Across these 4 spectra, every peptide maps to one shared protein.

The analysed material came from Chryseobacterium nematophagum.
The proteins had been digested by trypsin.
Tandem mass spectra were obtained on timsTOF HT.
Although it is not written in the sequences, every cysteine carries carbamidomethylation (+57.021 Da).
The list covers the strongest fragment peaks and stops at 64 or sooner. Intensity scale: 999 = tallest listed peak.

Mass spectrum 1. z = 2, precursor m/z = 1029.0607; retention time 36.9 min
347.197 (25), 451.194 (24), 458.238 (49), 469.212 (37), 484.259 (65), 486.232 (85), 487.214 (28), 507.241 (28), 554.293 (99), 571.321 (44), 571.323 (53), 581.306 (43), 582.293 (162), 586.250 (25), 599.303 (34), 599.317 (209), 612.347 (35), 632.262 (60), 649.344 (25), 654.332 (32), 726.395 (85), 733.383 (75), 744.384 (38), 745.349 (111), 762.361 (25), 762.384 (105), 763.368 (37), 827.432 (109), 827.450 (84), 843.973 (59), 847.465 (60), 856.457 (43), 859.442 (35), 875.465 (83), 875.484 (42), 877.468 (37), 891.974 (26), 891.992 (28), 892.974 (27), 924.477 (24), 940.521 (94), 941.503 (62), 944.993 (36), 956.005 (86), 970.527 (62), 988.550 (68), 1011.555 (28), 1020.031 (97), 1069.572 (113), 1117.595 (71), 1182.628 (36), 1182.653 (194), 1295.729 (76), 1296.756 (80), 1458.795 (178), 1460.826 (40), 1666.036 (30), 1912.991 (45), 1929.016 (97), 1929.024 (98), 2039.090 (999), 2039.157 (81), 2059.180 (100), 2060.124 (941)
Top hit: LGNSNIYIIELTNKHAEK
Match confidence: 0.99
Labelled peaks:
347.197 25 y3
451.194 24 n/a
458.238 49 a5
469.212 37 b5-NH3
484.259 65 y4
486.232 85 b5
487.214 28 n/a
507.241 28 n/a
554.293 99 n/a
571.321 44 n/a
571.323 53 a6
581.306 43 b6-H2O
582.293 162 b6-NH3
586.250 25 n/a
599.303 34 n/a
599.317 209 b6
612.347 35 y5
632.262 60 n/a
649.344 25 n/a
654.332 32 n/a
726.395 85 y6
733.383 75 n/a
744.384 38 n/a
745.349 111 b7-NH3
762.361 25 n/a
762.384 105 b7
763.368 37 n/a
827.432 109 y7
827.450 84 n/a
843.973 59 n/a
847.465 60 b15-NH3 2+
856.457 43 n/a
859.442 35 n/a
875.465 83 b8
875.484 42 n/a
877.468 37 n/a
891.974 26 n/a
891.992 28 n/a
892.974 27 n/a
924.477 24 n/a
940.521 94 y8
941.503 62 n/a
944.993 36 n/a
956.005 86 b17 2+
970.527 62 b9-H2O
988.550 68 b9
1011.555 28 n/a
1020.031 97 n/a
1069.572 113 y9
1117.595 71 b10
1182.628 36 n/a
1182.653 194 y10
1295.729 76 y11
1296.756 80 n/a
1458.795 178 y12
1460.826 40 n/a
1666.036 30 n/a
1912.991 45 n/a
1929.016 97 n/a
1929.024 98 n/a
2039.090 999 n/a
2039.157 81 n/a
2059.180 100 n/a
2060.124 941 n/a

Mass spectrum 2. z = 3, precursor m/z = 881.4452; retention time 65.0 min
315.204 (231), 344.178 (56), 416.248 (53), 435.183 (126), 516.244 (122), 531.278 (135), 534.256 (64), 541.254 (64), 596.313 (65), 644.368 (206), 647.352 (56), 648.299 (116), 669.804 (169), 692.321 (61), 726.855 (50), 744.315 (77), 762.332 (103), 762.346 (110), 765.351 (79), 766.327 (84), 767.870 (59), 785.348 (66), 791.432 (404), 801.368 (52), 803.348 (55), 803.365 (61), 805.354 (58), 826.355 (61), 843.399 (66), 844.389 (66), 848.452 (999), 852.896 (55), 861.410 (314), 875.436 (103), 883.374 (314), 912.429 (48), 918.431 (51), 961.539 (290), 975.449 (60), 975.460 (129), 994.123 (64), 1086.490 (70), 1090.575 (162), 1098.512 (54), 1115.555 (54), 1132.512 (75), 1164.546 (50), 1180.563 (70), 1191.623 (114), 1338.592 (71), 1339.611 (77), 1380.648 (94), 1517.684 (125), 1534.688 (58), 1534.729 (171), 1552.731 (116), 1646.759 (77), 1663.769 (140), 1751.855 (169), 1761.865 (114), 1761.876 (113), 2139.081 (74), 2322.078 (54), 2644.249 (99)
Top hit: ATFDVNNVNFTDLTELGFLDTPAK
Match confidence: 0.99
Labelled peaks:
315.204 231 y3
344.178 56 n/a
416.248 53 y4
435.183 126 b4
516.244 122 b5-H2O
531.278 135 y5
534.256 64 b5
541.254 64 n/a
596.313 65 y11 2+
644.368 206 y6
647.352 56 n/a
648.299 116 b6
669.804 169 n/a
692.321 61 n/a
726.855 50 n/a
744.315 77 n/a
762.332 103 n/a
762.346 110 b7
765.351 79 n/a
766.327 84 n/a
767.870 59 n/a
785.348 66 n/a
791.432 404 y7
801.368 52 n/a
803.348 55 n/a
803.365 61 n/a
805.354 58 n/a
826.355 61 n/a
843.399 66 b8-H2O
844.389 66 b8-NH3
848.452 999 y8
852.896 55 n/a
861.410 314 b8
875.436 103 parent-H2O 3+
883.374 314 n/a
912.429 48 n/a
918.431 51 n/a
961.539 290 y9
975.449 60 b9
975.460 129 n/a
994.123 64 n/a
1086.490 70 n/a
1090.575 162 y10
1098.512 54 n/a
1115.555 54 n/a
1132.512 75 n/a
1164.546 50 n/a
1180.563 70 n/a
1191.623 114 y11
1338.592 71 b12
1339.611 77 n/a
1380.648 94 n/a
1517.684 125 n/a
1534.688 58 n/a
1534.729 171 b14-H2O
1552.731 116 b14
1646.759 77 n/a
1663.769 140 b15-H2O
1751.855 169 n/a
1761.865 114 n/a
1761.876 113 n/a
2139.081 74 n/a
2322.078 54 n/a
2644.249 99 n/a

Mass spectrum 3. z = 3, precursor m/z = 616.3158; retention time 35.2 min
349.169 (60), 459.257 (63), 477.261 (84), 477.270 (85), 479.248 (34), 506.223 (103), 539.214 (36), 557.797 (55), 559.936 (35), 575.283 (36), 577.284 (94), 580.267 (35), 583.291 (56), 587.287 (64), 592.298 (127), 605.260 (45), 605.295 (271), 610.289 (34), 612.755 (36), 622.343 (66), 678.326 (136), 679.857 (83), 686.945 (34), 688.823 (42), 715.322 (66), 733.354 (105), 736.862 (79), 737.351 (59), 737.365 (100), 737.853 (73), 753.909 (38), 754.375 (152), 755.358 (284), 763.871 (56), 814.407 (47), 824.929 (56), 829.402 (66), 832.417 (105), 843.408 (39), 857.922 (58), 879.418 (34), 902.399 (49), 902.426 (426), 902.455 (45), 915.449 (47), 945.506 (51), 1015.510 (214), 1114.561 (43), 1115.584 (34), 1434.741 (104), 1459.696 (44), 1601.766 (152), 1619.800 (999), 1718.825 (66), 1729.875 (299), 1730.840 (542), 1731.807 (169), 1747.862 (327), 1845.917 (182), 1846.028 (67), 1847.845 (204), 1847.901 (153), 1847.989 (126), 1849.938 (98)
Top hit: VQFDDKVIFYDKSDK
Match confidence: 0.99
Labelled peaks:
349.169 60 y3
459.257 63 y4-H2O
477.261 84 n/a
477.270 85 y4
479.248 34 n/a
506.223 103 internal FDDK
539.214 36 n/a
557.797 55 y9 2+
559.936 35 n/a
575.283 36 n/a
577.284 94 n/a
580.267 35 n/a
583.291 56 y14 3+
587.287 64 n/a
592.298 127 y5
605.260 45 b5
605.295 271 n/a
610.289 34 n/a
612.755 36 n/a
622.343 66 n/a
678.326 136 n/a
679.857 83 n/a
686.945 34 n/a
688.823 42 n/a
715.322 66 n/a
733.354 105 b6
736.862 79 y12 2+
737.351 59 y6-H2O
737.365 100 y12 2+ isotope
737.853 73 n/a
753.909 38 n/a
754.375 152 n/a
755.358 284 y6
763.871 56 n/a
814.407 47 b7-H2O
824.929 56 n/a
829.402 66 n/a
832.417 105 b7
843.408 39 n/a
857.922 58 n/a
879.418 34 n/a
902.399 49 n/a
902.426 426 y7
902.455 45 n/a
915.449 47 n/a
945.506 51 b8
1015.510 214 y8
1114.561 43 y9
1115.584 34 n/a
1434.741 104 n/a
1459.696 44 n/a
1601.766 152 y13-H2O
1619.800 999 y13
1718.825 66 n/a
1729.875 299 y14-H2O
1730.840 542 y14-NH3
1731.807 169 n/a
1747.862 327 y14
1845.917 182 n/a
1846.028 67 n/a
1847.845 204 n/a
1847.901 153 n/a
1847.989 126 n/a
1849.938 98 n/a

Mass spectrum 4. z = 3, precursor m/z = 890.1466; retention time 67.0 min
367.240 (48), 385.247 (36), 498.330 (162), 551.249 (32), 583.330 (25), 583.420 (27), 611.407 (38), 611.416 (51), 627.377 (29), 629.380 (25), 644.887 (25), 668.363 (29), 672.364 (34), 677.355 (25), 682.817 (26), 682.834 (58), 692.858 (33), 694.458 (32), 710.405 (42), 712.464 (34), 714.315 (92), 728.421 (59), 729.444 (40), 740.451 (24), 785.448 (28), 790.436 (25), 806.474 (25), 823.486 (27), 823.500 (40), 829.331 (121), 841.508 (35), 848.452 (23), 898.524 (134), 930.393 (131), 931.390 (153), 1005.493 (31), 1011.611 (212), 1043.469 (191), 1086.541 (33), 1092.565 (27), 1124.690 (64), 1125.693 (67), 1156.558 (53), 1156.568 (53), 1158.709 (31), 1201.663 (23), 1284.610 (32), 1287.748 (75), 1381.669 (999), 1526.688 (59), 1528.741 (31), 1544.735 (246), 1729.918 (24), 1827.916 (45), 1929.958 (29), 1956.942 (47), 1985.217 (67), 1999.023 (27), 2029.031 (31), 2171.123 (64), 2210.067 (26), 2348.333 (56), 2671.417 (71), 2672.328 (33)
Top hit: IASLILTEGLIYPQLLTDYQM(ox)EK
Match confidence: 0.99
Labelled peaks:
367.240 48 b4-H2O
385.247 36 b4
498.330 162 b5
551.249 32 y4
583.330 25 n/a
583.420 27 a6
611.407 38 n/a
611.416 51 b6
627.377 29 n/a
629.380 25 n/a
644.887 25 n/a
668.363 29 internal PQLLTD
672.364 34 n/a
677.355 25 n/a
682.817 26 y11-NH3 2+
682.834 58 n/a
692.858 33 n/a
694.458 32 b7-H2O
710.405 42 n/a
712.464 34 b7
714.315 92 y5
728.421 59 n/a
729.444 40 n/a
740.451 24 n/a
785.448 28 n/a
790.436 25 n/a
806.474 25 n/a
823.486 27 b8-H2O
823.500 40 n/a
829.331 121 y6
841.508 35 b8
848.452 23 n/a
898.524 134 b9
930.393 131 y7
931.390 153 y7 isotope
1005.493 31 n/a
1011.611 212 b10
1043.469 191 y8
1086.541 33 n/a
1092.565 27 y9-CH4SO
1124.690 64 b11
1125.693 67 b11 isotope
1156.558 53 y9
1156.568 53 n/a
1158.709 31 n/a
1201.663 23 n/a
1284.610 32 y10
1287.748 75 b12
1381.669 999 y11
1526.688 59 n/a
1528.741 31 n/a
1544.735 246 y12
1729.918 24 n/a
1827.916 45 y15
1929.958 29 n/a
1956.942 47 y16
1985.217 67 n/a
1999.023 27 n/a
2029.031 31 n/a
2171.123 64 y18
2210.067 26 n/a
2348.333 56 n/a
2671.417 71 n/a
2672.328 33 n/a

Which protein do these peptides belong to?
Uncharacterized protein (D1632_12115, A0A3M7L8M7).

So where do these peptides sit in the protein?
VQFDDKVIFYDKSDK (59-73), IASLILTEGLIYPQLLTDYQMEK (74-96), ATFDVNNVNFTDLTELGFLDTPAK (118-141), LGNSNIYIIELTNKHAEK (154-171).

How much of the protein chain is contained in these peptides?
Sequence coverage: 80/192 residues, 42%.